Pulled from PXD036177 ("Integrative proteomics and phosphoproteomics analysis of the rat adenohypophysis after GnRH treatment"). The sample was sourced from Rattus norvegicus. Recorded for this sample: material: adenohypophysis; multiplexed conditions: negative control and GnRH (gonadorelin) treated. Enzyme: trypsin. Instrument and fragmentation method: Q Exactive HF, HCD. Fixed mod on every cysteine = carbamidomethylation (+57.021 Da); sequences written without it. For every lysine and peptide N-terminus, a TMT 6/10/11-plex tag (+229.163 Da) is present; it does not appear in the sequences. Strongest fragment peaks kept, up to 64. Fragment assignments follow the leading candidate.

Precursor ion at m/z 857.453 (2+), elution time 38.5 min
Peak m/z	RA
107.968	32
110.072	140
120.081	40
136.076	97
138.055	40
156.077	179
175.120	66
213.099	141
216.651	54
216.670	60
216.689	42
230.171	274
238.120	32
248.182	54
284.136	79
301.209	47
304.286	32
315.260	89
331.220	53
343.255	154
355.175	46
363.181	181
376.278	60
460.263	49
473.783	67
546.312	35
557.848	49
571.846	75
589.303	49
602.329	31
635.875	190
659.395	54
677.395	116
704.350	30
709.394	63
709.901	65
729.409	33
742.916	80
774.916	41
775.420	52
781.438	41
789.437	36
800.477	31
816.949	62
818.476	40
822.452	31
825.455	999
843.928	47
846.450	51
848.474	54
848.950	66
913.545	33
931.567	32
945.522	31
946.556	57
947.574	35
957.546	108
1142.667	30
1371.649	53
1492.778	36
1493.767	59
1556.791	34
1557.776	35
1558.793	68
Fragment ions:
m/z 110.072: Imm-H
m/z 120.081: Imm-F
m/z 156.077: y1
m/z 213.099: y2
m/z 230.171: tag ion
m/z 284.136: y3
m/z 315.260: a1
m/z 343.255: b1
m/z 355.175: y4
m/z 848.950: p-NH3^2
m/z 957.546: b7
m/z 1371.649: y14
Shortlist:
  IPTTVSEPSAFAAGH (prob. 70%)
Neutral mass: 1712.891 Da